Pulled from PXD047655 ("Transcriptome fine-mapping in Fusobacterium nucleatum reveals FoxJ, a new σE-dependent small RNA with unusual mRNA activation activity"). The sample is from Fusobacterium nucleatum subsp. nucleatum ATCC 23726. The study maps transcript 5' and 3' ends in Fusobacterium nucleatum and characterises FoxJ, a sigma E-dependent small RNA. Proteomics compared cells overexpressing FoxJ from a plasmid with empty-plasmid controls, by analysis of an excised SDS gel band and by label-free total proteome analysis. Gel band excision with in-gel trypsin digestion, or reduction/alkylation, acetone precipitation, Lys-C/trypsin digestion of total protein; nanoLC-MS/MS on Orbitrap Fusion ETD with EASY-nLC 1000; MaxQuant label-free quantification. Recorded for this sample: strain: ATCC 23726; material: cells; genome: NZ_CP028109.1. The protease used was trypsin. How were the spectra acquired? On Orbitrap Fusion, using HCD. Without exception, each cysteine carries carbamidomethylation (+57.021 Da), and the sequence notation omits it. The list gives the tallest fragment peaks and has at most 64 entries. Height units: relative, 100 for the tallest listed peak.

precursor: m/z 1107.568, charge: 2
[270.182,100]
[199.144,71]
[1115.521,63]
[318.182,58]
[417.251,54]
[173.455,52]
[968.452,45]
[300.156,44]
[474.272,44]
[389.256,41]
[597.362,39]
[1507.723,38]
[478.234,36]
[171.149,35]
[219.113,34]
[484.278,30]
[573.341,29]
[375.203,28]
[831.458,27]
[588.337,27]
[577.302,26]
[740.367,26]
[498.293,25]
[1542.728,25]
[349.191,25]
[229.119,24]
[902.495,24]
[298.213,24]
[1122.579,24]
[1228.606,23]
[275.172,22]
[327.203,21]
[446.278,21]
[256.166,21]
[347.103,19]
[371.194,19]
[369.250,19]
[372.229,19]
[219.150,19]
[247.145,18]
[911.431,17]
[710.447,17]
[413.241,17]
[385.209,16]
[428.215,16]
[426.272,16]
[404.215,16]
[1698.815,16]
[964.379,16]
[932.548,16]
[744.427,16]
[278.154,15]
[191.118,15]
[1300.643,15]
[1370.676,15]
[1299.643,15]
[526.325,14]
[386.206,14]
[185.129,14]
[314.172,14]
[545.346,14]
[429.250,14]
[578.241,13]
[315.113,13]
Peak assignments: 278.154 = y2, 349.191 = y3, 478.234 = y4, 577.302 = y5, 740.367 = y6, 911.431 = y8, 968.452 = y9, 1115.521 = y10, 1228.606 = y11, 1299.643 = y12, 1370.676 = y13, 1542.728 = y15, 1698.815 = y17, 199.144 = b2, 270.182 = b3, 417.251 = b4, 573.341 = b6, 171.149 = a2, 389.256 = a4, 545.346 = a6, 256.166 = VGV internal, 300.156 = VEA internal, 318.182 = VAF internal, 371.194 = DAAI internal, 375.203 = AFVG internal, 1300.643 = y12+i
Likeliest peptide: VVAFVGVGDAAIFGGNYVEAMK
How sure: 99%
Explained intensity: 51%; Cleavages seen: 17 of 21; From protein: Flavodoxin (HMPREF0397_0570, D5RBI5); Observed mass: 2213.121 Da